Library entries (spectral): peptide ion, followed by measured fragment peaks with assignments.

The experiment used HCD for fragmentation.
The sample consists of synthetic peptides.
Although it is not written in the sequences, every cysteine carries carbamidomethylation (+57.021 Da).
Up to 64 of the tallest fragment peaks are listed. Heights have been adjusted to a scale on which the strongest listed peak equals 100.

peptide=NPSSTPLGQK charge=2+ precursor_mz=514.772
129.10 2 y1-H2O
147.11 5 y1
184.11 7 a2
195.08 4 b2-NH3
212.10 25 b2
216.10 3
271.67 1 y5^2
275.17 1 y2
281.13 3 b3-H2O
282.11 3 b3-NH3
299.14 5 b3
313.19 2 y6-H2O^2
332.19 8 y3
343.21 1
350.15 2
351.13 1
368.16 4 b4-H2O
369.14 2 b4-NH3
386.17 3 b4
391.21 4
393.14 3
400.22 2 y8-H2O^2
409.22 6 y8^2
411.15 4
439.74 1
442.19 2
445.28 1 y4
448.75 3 y9-H2O^2
452.18 4
453.17 2
457.75 83 y9^2
458.73 2
459.23 1
467.74 5
469.21 4 b5-H2O
470.19 7 b5-NH3
476.74 7
479.74 2
487.22 3 b5
487.76 3
488.25 7
488.74 7
489.24 3
492.26 1
496.76 15
497.26 28
497.75 40
505.77 100 parent-H2O^2
511.30 2
525.31 2 y5-NH3
542.33 36 y5
643.38 11 y6
697.36 1 b7
730.41 19 y7
799.44 2 y8-H2O
812.39 2
817.44 20 y8
865.42 1
914.48 1
Match confidence: 99%

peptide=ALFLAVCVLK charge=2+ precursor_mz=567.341
120.08 22 immonium F
147.11 6 y1
157.13 38 a2
185.13 40 b2
233.16 19 internal LF-CO
260.20 4 y2
261.16 18 internal LF
286.14 3
287.18 10
332.20 51 b3
359.26 3 y3
369.25 1
374.24 1 internal LFL
401.75 2 y7^2
402.24 1
403.23 5
417.29 6 a4
430.21 1 internal AVCV
431.26 1 internal FLAV
445.28 9 b4
471.30 1
474.27 4
475.28 38 y8^2
488.32 4 a5
493.25 1
493.76 1
516.32 7 b5
519.30 14 y4
531.82 2 y9^2
536.82 2
543.30 1
558.34 2 parent-H2O^2
587.35 2
615.39 2 b6
618.36 32 y5
689.40 100 y6
734.42 5
775.41 1 b7
802.49 58 y7
806.44 1
847.50 1
874.48 2 b8
888.44 1
906.51 1
949.55 69 y8
Match confidence: 99%